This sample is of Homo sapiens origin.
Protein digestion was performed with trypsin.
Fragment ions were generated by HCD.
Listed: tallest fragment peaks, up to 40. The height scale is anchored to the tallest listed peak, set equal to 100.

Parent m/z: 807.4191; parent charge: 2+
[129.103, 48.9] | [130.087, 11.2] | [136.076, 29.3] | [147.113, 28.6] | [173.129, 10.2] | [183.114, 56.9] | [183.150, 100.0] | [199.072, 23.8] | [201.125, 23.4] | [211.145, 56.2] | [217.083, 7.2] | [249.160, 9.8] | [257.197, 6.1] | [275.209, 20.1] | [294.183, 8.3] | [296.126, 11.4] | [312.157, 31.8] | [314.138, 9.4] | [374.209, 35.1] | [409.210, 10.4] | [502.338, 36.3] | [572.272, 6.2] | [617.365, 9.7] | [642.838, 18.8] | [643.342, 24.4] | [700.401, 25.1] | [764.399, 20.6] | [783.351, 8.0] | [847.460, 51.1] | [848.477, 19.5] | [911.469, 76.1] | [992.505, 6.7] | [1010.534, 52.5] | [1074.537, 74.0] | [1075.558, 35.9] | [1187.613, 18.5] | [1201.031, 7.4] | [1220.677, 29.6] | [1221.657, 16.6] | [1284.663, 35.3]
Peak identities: {"y(1) +K": 147.11, "y(2) +K": 275.21, "y(4) +NL": 502.34, "y(5) +D": 617.37, "y(6) +M[Oxidation]": 764.40, "y(7) +F": 911.47, "y(8) +Y": 1074.54, "y(9) +L": 1187.61, "y(10) +P": 1284.66, "y(10)++": 642.84, "b(2) +IS": 201.13, "y(1)-H2O": 129.10, "y(1)-NH3": 130.09, "y(2)-H2O": 257.20, "y(6)-CH4SO": 700.40, "y(8)-CH4SO": 1010.53, "y(10)-CH4SO": 1220.68, "b(2)-H2O": 183.11, "b(3)-H2O": 312.16, "b(4)-H2O": 409.21, "a(2)": 173.13, "int. PL-CO": 183.15, "int. SE-H2O": 199.07, "int. PL": 211.15, "int. SE": 217.08, "int. SEP-H2O": 296.13, "int. SEP": 314.14, "int. PLY": 374.21, "Imm-Y": 136.08, "y(10)++ isotope": 643.34}
Peptide: ISEPLYFM[Oxidation]DNLKK [very high]
Modified residues: oxidation on M8; Calculated monoisotopic mass: 1612.8171 Da; Mass error: +4.1 ppm; Protein match: Long-chain fatty acid transport protein 6 (SLC27A6, Q9Y2P4); Observed mass: 1612.824 Da; Stretches of unproven order: I1-S2, N10-L11